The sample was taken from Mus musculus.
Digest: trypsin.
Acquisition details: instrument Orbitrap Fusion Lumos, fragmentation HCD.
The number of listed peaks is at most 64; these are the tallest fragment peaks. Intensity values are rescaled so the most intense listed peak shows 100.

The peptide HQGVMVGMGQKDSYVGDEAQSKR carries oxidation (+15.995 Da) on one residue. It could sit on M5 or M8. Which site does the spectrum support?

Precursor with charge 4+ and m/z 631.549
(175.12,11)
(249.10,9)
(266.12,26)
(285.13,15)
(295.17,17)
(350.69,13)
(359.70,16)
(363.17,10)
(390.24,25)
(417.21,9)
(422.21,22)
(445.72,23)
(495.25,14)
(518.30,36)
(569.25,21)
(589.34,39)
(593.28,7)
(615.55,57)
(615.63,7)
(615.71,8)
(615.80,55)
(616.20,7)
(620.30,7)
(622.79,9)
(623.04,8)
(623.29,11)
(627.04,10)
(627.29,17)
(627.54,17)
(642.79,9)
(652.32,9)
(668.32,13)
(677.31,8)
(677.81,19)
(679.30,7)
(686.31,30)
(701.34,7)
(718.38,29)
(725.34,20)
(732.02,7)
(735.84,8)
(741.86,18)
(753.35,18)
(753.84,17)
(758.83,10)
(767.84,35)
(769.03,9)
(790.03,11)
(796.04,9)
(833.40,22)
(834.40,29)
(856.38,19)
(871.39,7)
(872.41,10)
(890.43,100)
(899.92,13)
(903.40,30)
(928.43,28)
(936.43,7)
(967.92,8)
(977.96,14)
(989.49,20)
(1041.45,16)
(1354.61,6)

M5, not M8, is consistent with b5 at 569.25, b7 at 725.34 and y17++ at 928.43. The modification is placed on M5, which gives HQGVM(ox)VGMGQKDSYVGDEAQSKR.

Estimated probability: 0.99
Fragment assignments:
| m/z | ion |
|---|---|
| 890.43 | y8 |
| 615.55 | parent-CH4SO++++ |
| 615.80 | parent-CH4SO++++ iso1 |
| 589.34 | y5 |
| 518.30 | y4 |
| 767.84 | b14++ |
| 903.40 | b17++ |
| 686.31 | b13++ |
| 834.40 | y15++ |
| 718.38 | y6 |
| 928.43 | y17++ |
| 266.12 | b2 |
| 390.24 | y3 |
| 445.72 | y8++ |
| 833.40 | y7 |
| 422.21 | b4 |
| 569.25 | b5 |
| 725.34 | b7 |
| 989.49 | y9 |
| 856.38 | b8 |
| 677.81 | y12++ |
| 741.86 | y13++ |
| 753.35 | y21+++ |
| 627.29 | parent-NH3++++ |
| 295.17 | y5++ |
| 627.54 | parent-NH3++++ iso1 |
| 359.70 | y6++ |
| 1041.45 | b10 |
| 285.13 | b5++ |
| 977.96 | y18++ |
| 495.25 | y9++ |
| 350.69 | y6-H2O++ |
| 668.32 | b6 |
| 899.92 | y16++ |
| 175.12 | y1 |
| 872.41 | y8-H2O |
| 758.83 | b14-H2O++ |
| 363.17 | b7++ |
| 627.04 | parent-H2O++++ |
| 652.32 | y18+++ |
| 642.79 | b12++ |
| 249.10 | b2-NH3 |
| 417.21 | y7++ |
| 796.04 | y22+++ |
| 967.92 | b18++ |
| 677.31 | b13-H2O++ |
| 620.30 | y11++ |
| 701.34 | y19+++ |
| 1354.61 | y12 |